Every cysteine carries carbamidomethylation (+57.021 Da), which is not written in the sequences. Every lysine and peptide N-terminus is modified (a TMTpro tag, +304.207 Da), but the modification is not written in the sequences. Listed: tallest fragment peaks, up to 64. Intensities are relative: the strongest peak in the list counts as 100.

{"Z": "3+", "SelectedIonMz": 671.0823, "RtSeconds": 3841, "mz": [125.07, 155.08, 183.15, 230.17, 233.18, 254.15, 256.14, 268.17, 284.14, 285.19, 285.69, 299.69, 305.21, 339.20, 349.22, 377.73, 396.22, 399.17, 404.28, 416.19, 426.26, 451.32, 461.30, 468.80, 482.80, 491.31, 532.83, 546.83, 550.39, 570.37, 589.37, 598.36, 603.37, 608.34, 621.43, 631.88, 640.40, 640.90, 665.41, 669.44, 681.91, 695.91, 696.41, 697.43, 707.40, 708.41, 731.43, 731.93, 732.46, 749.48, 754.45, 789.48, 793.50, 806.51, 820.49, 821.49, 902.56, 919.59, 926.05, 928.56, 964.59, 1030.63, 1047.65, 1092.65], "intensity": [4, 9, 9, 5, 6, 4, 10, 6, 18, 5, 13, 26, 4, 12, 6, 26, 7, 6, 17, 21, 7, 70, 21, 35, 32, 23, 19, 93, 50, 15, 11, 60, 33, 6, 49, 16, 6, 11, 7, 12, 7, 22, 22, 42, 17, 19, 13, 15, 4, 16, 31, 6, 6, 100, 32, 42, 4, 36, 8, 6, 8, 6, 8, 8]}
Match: VGHVGPLQIGQAVK
Chance of being right: 99%
Other candidates: none in contention
Error: +0.8 ppm; Cleavages seen: 13 of 13; Source protein: E3 ubiquitin-protein ligase TRIM32 (Trim32, Q8CH72); Residues: 284-297; Neutral mass: 2010.225 Da
Assignments:
internal GP	155.08
internal VGP	254.15
internal GPL	268.17
b_3^2	299.69
intact tag	305.21
internal PLQ	339.20
b_4^2	349.22
b_5^2	377.73
internal GPLQ	396.22
b_1	404.28
b_6^2	426.26
y_1	451.32
b_2	461.30
b_7^2	482.80
b_8^2	546.83
y_2	550.39
a_3	570.37
b_3	598.36
b_9^2	603.37
y_3	621.43
b_10^2	631.88
prec-NH3^3	665.41
a_4	669.44
b_11^2	695.91
b_11^2+i	696.41
b_4	697.43
b_12^2	731.43
b_12^2+i	731.93
y_4-NH3	732.46
y_4	749.48
b_5	754.45
y_5-NH3	789.48
y_5	806.51
y_6-NH3	902.56
y_6	919.59
b_7	964.59
y_7-NH3	1030.63
y_7	1047.65
b_8	1092.65

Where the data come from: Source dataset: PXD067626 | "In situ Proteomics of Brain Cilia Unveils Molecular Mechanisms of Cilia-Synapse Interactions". The sample comes from Mus musculus. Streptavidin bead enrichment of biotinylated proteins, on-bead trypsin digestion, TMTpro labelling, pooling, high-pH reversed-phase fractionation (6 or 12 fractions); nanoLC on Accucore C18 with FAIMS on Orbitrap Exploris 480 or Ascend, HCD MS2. The sample: extract: streptavidin-enriched biotinylated proteins; fraction: fraction 10. Protease for the digest: trypsin. Method used for fragmentation: HCD.